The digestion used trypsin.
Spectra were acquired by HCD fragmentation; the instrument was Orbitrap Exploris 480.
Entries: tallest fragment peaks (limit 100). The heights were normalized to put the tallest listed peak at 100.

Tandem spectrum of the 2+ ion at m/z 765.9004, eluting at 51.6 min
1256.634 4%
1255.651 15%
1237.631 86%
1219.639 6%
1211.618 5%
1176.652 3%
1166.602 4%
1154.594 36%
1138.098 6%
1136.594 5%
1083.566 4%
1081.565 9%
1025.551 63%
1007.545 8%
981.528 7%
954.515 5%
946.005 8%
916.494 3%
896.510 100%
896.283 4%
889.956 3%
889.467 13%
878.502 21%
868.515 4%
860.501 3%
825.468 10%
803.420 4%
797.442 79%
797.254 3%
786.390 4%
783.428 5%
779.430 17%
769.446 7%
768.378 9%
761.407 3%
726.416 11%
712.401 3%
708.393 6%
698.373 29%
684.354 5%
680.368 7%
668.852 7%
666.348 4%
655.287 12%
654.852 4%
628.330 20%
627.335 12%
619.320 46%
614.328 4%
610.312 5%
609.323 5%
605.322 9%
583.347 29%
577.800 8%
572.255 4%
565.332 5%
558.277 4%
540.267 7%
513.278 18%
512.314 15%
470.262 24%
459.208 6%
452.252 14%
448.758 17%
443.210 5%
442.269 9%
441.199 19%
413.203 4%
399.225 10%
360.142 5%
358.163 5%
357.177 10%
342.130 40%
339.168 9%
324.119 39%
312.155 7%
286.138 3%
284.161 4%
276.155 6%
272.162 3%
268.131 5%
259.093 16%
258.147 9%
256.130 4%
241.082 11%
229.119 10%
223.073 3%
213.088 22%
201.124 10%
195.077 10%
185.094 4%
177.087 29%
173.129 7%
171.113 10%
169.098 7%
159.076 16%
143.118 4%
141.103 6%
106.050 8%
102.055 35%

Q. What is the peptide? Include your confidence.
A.
#1 APSTIIDVVEETVAS 98%

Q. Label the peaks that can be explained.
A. 102.055 = imm. E, 106.050 = y(1), 141.103 = a(2), 143.118 = int. VA-CO, 159.076 = y(2)-H2O, 169.098 = b(2), 171.113 = int. VA, 173.129 = int. TV-CO, 177.087 = y(2), 185.094 = int. PS, 201.124 = int. TV, 229.119 = int. ID, 241.082 = int. EE-H2O, 256.130 = b(3), 258.147 = y(3)-H2O, 259.093 = int. EE, 268.131 = int. PST-H2O, 272.162 = int. TVA, 276.155 = y(3), 286.138 = int. PST, 339.168 = b(4)-H2O, 342.130 = int. EET-H2O, 357.177 = b(4), 358.163 = int. VEE, 360.142 = int. EET, 399.225 = int. PSTI, 442.269 = a(5), 452.252 = b(5)-H2O, 459.208 = int. VEET, 470.262 = b(5), 565.332 = b(6)-H2O, 583.347 = b(6), 627.335 = int. PSTIID, 680.368 = b(7)-H2O, 698.373 = b(7), 769.446 = a(8), 779.430 = b(8)-H2O, 797.442 = b(8), 868.515 = a(9), 878.502 = b(9)-H2O, 896.510 = b(9), 1007.545 = b(10)-H2O, 1025.551 = b(10), 1136.594 = b(11)-H2O, 1154.594 = b(11), 1237.631 = b(12)-H2O, 1255.651 = b(12)

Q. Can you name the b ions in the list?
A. b2, b3, b4, b5, b6, b7, b8, b9, b10, b11 and b12.

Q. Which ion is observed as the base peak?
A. m/z 896.510 is due to b(9), that is, the first 9 residues (APSTIIDVV), charge 1+.

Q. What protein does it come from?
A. 4Fe-4S ferredoxin iron-sulfur binding domain-containing protein (Celly_1857, F0RCI3, Cellulophaga lytica), residues 529 to 543.

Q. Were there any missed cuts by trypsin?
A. No missed sites.